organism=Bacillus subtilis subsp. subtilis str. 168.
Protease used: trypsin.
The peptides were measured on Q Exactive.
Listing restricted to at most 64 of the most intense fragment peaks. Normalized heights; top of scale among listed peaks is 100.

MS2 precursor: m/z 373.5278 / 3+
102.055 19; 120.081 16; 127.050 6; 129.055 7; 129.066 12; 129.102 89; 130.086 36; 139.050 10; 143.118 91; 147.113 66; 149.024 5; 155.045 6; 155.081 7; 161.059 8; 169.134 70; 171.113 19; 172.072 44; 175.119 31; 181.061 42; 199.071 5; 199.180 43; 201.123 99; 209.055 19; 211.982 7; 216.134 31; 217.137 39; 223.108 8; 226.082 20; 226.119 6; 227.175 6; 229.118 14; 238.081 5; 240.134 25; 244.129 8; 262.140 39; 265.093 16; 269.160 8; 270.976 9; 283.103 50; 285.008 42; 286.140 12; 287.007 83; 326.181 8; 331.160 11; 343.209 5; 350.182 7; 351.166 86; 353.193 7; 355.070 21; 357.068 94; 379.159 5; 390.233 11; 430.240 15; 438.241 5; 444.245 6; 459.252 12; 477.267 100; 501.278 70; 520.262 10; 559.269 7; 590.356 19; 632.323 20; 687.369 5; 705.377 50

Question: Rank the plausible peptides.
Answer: {"ENGIDLSKDK": "very strong, 99%"}

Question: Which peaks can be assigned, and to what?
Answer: {"a1": 102.055, "y1-H2O": 129.102, "y1-NH3": 130.086, "y1": 147.113, "b2-H2O": 226.082, "y2-H2O": 244.129, "y2": 262.140, "b3-H2O": 283.103, "internal GID": 286.140, "internal SKD": 331.160, "y6²⁺": 353.193, "y3": 390.233, "y8²⁺": 438.241, "internal DLSK": 444.245, "y4-H2O": 459.252, "y4": 477.267, "y5": 590.356, "y6-H2O": 687.369, "y6": 705.377}

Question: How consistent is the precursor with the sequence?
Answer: The mass error is 0.0 ppm, as the calculated m/z is 373.5278.